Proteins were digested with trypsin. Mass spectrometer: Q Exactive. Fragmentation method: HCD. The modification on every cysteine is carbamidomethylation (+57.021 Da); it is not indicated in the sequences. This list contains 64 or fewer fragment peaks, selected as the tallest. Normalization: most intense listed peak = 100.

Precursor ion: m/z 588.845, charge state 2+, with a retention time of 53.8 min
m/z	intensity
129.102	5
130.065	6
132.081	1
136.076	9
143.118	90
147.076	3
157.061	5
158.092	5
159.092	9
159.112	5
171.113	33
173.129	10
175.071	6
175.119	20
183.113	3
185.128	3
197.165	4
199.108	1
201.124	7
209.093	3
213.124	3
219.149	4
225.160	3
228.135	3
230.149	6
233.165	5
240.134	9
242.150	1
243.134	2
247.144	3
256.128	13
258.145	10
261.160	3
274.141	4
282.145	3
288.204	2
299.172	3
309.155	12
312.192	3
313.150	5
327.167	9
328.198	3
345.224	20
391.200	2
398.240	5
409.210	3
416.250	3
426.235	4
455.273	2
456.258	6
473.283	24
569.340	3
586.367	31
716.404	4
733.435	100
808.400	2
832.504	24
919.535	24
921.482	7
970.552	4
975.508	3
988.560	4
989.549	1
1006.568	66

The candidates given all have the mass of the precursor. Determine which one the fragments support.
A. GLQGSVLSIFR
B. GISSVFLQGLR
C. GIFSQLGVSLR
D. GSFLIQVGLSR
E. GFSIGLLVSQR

B.

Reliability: 99%
Explained peaks: y_1 at 175.12; y_2 at 288.20; y_3 at 345.22; y_4 at 473.28; y_5 at 586.37; y_6 at 733.44; y_7 at 832.50; y_8 at 919.54; y_9 at 1006.57; b_2 at 171.11; b_3 at 258.15; y_1-NH3 at 158.09; y_3-NH3 at 328.20; y_4-H2O at 455.27; y_4-NH3 at 456.26; y_5-NH3 at 569.34; y_6-NH3 at 716.40; y_9-H2O at 988.56; y_9-NH3 at 989.55; b_3-H2O at 240.13; b_4-H2O at 327.17; b_5-H2O at 426.24; a_2 at 143.12; a_3 at 230.15; internal-SS-CO at 147.08; internal-SS-H2O at 157.06; internal-IS-CO at 173.13; internal-SS at 175.07; internal-IS-H2O at 183.11; internal-IS at 201.12; internal-VF-CO at 219.15; internal-FL-CO at 233.17; internal-LQ at 242.15; internal-VF at 247.14; internal-SSV-H2O at 256.13; internal-FL at 261.16; internal-SSV at 274.14; internal-LQG at 299.17